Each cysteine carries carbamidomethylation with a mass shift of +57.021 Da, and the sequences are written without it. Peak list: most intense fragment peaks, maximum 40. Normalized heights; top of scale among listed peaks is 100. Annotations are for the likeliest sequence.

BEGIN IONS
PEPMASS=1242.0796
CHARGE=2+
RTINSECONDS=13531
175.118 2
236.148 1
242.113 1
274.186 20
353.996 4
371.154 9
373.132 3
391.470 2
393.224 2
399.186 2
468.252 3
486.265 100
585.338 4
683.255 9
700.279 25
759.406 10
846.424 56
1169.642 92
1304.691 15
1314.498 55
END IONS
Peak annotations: y(1) 175.118; y(2) 274.186; y(4) 486.265; y(5) 585.338; y(7) 759.406; y(8) 846.424; y(11) 1169.642; b(3) 242.113; b(4) 371.154; b(13) 1314.498; y(4)-H2O 468.252; GAED internal 373.132; SVPD internal 399.186
Top hit: [Acetyl]-AGAEDEPSGESNQPLISSSVPDVR
How sure: high, 90%
Not ruled out: -
PTMs: acetylation on the N-terminus | Chemical formula: C102H163N29O43 | Theoretical neutral mass: 2482.1460 Da | Mass error: -0.5 ppm | Backbone bonds with an ion: 9 of 23 | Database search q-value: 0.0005 | Protein match: Acid phosphatase (LOC112277701, A0A2K1ID31)

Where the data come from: Source organism: Physcomitrium patens. Protease for the digest: trypsin. Instrument used: LTQ Orbitrap Velos.